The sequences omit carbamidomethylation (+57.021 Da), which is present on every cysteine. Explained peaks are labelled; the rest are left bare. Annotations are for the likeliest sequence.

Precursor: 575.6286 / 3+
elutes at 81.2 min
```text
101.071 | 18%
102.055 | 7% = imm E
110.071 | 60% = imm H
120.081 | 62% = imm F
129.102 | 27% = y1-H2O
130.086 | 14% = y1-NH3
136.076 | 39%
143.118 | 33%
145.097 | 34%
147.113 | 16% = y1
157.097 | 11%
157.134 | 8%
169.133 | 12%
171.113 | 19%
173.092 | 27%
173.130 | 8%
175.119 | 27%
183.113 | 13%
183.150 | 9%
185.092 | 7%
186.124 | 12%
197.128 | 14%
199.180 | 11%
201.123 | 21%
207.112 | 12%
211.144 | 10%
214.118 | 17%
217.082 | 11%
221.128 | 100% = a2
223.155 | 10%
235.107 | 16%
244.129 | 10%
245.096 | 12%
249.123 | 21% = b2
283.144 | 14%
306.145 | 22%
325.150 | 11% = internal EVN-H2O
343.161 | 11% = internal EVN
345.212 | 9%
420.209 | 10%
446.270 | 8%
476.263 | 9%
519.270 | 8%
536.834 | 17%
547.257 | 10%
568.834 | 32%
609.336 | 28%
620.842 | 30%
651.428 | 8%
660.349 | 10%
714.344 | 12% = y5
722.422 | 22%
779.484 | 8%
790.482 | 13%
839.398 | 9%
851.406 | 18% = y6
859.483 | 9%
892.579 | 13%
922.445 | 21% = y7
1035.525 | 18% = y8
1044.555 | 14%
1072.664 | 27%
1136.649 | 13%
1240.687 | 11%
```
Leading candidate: TFEVNVLAHFW(diox)TTK (confidence 0.35)
Neutral mass: 1723.864 Da

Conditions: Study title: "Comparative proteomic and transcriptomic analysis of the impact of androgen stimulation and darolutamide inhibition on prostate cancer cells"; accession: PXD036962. Sample source (organism): Homo sapiens. Experimental condition: strain: VCaP; material: prostate cancer cell line. Proteins were subjected to digestion with trypsin. Precursors were fragmented using HCD; instrument: Q Exactive Plus.